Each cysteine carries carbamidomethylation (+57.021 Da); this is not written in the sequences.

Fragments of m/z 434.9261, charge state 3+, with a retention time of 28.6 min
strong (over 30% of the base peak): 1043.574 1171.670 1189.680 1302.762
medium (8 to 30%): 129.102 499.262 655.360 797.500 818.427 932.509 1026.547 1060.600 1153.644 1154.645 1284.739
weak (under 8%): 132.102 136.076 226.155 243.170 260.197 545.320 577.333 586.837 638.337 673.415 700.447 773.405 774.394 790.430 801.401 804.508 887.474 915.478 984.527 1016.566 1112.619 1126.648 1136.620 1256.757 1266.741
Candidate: RLNDRYPKKL
Assignment confidence: 99%
Modified residues: none | Chemical formula: C58H99N19O15 | Mass error: -0.3 ppm | Intensity explained: 65% | Backbone bonds with an ion: 6 of 9 | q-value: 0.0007
Annotation:
m/z 132.102: y1
m/z 136.076: immonium Y
m/z 226.155: int PK
m/z 243.170: y2-NH3
m/z 260.197: y2
m/z 499.262: b4
m/z 545.320: int RYPK
m/z 577.333: b9-H2O++
m/z 638.337: b5-NH3
m/z 655.360: b5
m/z 790.430: a6
m/z 801.401: b6-NH3
m/z 804.508: y6
m/z 818.427: b6
m/z 915.478: b7
m/z 1026.547: b8-NH3
m/z 1043.574: b8
m/z 1154.645: b9-NH3
m/z 1171.670: b9
m/z 1302.762: p

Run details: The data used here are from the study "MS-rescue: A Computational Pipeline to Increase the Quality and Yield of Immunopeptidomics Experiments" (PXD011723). Source species: Homo sapiens. Sample conditions: strain: Jurkat; material: cells; health: T-cell acute lymphoblastic leukemia; treatment: lysis with Triton X-100; dose: 0.113% (w/v); detergent concentration: high relative to critical micelle concentration; extract: HLA class I immunoprecipitation (W6/32); fraction: pooled odd fractions. The peptides were analyzed without enzymatic digestion. The instrument used was Orbitrap Fusion Lumos.